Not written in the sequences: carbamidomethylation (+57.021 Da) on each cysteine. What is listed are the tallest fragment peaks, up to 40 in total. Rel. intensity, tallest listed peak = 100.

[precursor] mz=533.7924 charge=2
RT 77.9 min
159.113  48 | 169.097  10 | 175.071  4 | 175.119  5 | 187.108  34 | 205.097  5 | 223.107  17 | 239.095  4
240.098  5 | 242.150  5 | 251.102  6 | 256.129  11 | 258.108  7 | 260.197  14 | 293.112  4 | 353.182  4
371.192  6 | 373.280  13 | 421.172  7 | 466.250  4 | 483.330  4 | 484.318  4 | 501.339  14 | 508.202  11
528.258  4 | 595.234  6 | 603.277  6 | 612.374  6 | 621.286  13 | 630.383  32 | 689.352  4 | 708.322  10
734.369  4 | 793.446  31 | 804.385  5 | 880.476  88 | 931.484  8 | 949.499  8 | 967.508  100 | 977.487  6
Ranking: {"VSSYEQLLK": 0.99}
PTMs: none
Formula: C48H79N11O16
Calculated mass: 1065.5706 Da
Backbone bonds with an ion: 7 of 8
Protein: Uncharacterized protein aq_271 (aq_271, O66628)
Location: 273-281
Fragment ions: 260.197 y2, 373.280 y3, 501.339 y4, 630.383 y5, 793.446 y6, 880.476 y7, 967.508 y8, 187.108 b2, 483.330 y4-18, 612.374 y5-18, 949.499 y8-18, 169.097 b2-18, 256.129 b3-18, 159.113 a2, 175.071 internal SS, 223.107 internal SY-28, 240.098 internal EQ-18, 242.150 internal QL, 251.102 internal SY, 258.108 internal EQ, 293.112 internal YE, 353.182 internal EQL-18, 371.192 internal EQL, 421.172 internal YEQ, 508.202 internal SYEQ

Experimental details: Derived from Aquifex aeolicus. Experimental condition: strain: VF5; material: cells; medium: SME mineral medium with thiosulfate under H2/CO2; time: late exponential phase; extract: total protein extract (5% SDS), S-Trap digestion. Peptides were generated by digestion with trypsin. Instrument and fragmentation method: Q Exactive, HCD.